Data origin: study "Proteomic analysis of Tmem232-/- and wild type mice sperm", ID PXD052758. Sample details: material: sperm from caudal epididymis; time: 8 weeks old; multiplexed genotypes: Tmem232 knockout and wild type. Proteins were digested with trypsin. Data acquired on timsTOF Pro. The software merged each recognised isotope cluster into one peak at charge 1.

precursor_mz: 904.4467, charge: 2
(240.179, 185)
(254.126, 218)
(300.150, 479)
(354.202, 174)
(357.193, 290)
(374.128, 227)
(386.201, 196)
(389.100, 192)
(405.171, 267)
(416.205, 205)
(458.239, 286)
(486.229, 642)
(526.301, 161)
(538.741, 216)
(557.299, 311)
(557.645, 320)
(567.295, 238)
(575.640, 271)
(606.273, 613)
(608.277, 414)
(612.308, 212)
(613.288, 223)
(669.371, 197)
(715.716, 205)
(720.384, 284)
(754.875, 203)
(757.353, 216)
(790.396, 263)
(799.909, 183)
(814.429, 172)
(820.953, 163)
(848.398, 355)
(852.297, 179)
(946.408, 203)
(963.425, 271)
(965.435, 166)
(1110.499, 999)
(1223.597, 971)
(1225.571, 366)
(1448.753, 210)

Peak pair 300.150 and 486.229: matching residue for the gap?
The gap equals 186.079 and corresponds to tryptophan (W), which has a residue mass of 186.079.

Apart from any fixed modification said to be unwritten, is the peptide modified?
No.

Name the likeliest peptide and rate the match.
EVAWVIFDEIHYMR (prob. 99%)

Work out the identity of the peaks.
300.15	b3
458.24	a4
486.23	b4
567.30	b5-18
606.27	y4
612.31	y9^2
754.88	y11^2
790.40	y12^2
848.40	y6
946.41	y7-17
963.43	y7
1110.50	y8
1223.60	y9

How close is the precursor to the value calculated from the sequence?
Computed m/z 904.4454, giving +1.4 ppm error.

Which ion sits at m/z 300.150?
m/z 300.150 is b3: the first 3 residues (EVA), charge 1+.

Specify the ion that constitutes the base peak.
The peak at m/z 1110.499 is assigned to y8, which represents the last 8 residues (FDEIHYMR), charge 1+.